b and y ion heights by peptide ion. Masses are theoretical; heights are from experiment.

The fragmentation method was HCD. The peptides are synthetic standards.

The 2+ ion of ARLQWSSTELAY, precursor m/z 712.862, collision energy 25
182.081 43 y1
228.146 3 b2
253.118 50 y2
341.230 2 b3
366.202 6 y3
465.743 2 b8²⁺
469.288 14 b4
495.245 2 y4
530.265 34 b9²⁺
586.807 40 b10²⁺
622.325 28 b11²⁺
655.367 15 b5
742.399 11 b6
829.432 11 b7
930.479 12 b8
1059.522 100 b9
1172.606 68 b10
1243.643 26 b11

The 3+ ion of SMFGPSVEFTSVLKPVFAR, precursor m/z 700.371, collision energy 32
175.119 10 y1
219.080 85 b2
246.156 4 y2
295.176 10 y5²⁺
359.224 3 y6²⁺
366.148 12 b3
393.224 6 y3
423.170 5 b4
492.293 3 y4
508.816 5 y9²⁺
559.340 9 y10²⁺
589.346 100 y5
632.874 23 y11²⁺
697.396 46 y12²⁺
717.441 37 y6
746.930 27 y13²⁺
790.446 35 y14²⁺
830.525 49 y7
838.972 67 y15²⁺
867.483 77 y16²⁺
929.593 18 y8
941.017 36 y17²⁺
1016.625 31 y9
1117.673 32 y10
1264.741 24 y11
1393.784 26 y12
1492.852 3 y13
1579.884 4 y14

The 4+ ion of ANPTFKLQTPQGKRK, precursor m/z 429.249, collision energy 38
147.113 100 y1
186.087 51 b2
244.669 3 y4²⁺
283.140 5 b3
303.214 9 y2
308.698 4 y5²⁺
330.179 7 b6²⁺
357.224 58 y6²⁺
395.247 6 y10³⁺
407.748 17 y7²⁺
431.309 3 y3
444.270 9 y11³⁺
471.778 7 y8²⁺
477.953 7 y12³⁺
488.330 46 y4
510.303 4 y13³⁺
528.320 26 y9²⁺
592.367 24 y10²⁺
616.389 29 y5
665.901 12 y11²⁺
713.442 93 y6
716.425 9 y12²⁺
814.489 26 y7
942.548 23 y8
1055.632 20 y9

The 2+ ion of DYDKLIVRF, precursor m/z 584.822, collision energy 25
166.086 4 y1
279.098 20 b2
322.187 14 y2
388.263 30 y6²⁺
394.124 19 b3
421.256 31 y3
445.777 49 y7²⁺
502.282 50 b8²⁺
522.219 15 b4
527.308 91 y8²⁺
534.340 76 y4
635.304 28 b5
647.424 100 y5
748.388 12 b6
775.519 31 y6
847.456 9 b7
890.546 39 y7

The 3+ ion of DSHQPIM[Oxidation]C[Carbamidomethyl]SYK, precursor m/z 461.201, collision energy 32
147.113 17 y1
203.066 3 b2
234.596 3 b4²⁺
279.123 1 y4²⁺
283.122 8 b5²⁺
310.176 21 y2
339.664 3 b6²⁺
340.125 16 b3
352.641 3 y5²⁺
397.208 23 y3
457.709 3 y7²⁺
468.184 100 b4
557.239 46 y4
565.237 37 b5
678.321 13 b6
704.274 70 y5
817.358 4 y6
825.356 1 b7
914.411 2 y7